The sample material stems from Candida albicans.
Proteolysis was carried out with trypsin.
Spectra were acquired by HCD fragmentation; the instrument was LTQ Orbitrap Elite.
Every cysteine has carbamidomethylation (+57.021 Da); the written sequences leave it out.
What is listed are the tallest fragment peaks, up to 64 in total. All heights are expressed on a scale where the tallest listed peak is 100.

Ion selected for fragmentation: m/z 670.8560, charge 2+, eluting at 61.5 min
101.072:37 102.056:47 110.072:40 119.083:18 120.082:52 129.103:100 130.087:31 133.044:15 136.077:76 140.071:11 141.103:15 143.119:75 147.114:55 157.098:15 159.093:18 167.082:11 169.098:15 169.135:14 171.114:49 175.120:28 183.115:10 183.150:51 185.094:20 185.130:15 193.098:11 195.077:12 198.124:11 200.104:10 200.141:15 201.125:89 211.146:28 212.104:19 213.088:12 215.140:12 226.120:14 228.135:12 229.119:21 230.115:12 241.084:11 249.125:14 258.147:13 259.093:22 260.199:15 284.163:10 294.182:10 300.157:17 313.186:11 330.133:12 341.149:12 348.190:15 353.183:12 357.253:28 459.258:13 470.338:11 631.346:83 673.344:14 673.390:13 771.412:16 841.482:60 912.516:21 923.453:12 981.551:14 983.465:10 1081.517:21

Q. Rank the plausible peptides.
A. GIEEAPLPSVSNK
ID confidence: 90%

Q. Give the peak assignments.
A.
| m/z | ion |
|---|---|
| 102.06 | immonium E |
| 129.10 | y1-H2O |
| 130.09 | y1-NH3 |
| 143.12 | a2 |
| 147.11 | y1 |
| 171.11 | b2 |
| 284.16 | int. PSV |
| 300.16 | b3 |
| 330.13 | int. EEA |
| 348.19 | y3 |
| 631.35 | y6 |
| 841.48 | y8 |
| 912.52 | y9 |

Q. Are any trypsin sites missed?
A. None.

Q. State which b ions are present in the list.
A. b2 and b3.

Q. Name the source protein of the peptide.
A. Gcn1p (GCN1, A0A1D8PIR2), residues 427 to 439.

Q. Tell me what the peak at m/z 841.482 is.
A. For m/z 841.482, the assignment is y8: the last 8 residues (PLPSVSNK), charge 1+.